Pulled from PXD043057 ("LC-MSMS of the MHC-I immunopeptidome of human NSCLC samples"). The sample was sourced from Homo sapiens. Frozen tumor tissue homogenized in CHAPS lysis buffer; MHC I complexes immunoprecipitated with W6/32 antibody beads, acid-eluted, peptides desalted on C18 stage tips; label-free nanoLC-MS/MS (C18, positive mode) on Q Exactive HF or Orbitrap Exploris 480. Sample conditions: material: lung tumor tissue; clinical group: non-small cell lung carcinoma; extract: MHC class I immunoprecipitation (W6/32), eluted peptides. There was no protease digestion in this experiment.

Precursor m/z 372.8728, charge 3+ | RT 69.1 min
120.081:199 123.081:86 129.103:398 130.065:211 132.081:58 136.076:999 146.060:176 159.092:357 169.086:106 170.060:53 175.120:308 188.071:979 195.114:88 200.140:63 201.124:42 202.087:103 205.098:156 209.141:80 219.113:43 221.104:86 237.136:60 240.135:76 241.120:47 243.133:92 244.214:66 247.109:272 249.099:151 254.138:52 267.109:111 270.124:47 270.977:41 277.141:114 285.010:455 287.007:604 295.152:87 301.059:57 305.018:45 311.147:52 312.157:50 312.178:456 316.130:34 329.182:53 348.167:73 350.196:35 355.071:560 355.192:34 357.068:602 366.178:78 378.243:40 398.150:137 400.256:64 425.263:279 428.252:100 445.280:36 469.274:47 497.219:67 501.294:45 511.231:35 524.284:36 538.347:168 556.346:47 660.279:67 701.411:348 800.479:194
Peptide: KEAVKNLEW (strong)
PTMs: none
Monoisotopic mass: 1115.5975 Da
Precursor error: -0.8 ppm
Backbone bonds with an ion: 4 of 8
Protein's organism: Homo sapiens
Explained peaks: Imm-W 159.092 | y1 205.098 | b2-H2O 240.135 | b2-NH3 241.120 | b3-NH3 312.157 | y2-H2O 316.130 | b3 329.182 | a4 400.256 | b4 428.252 | b5 556.346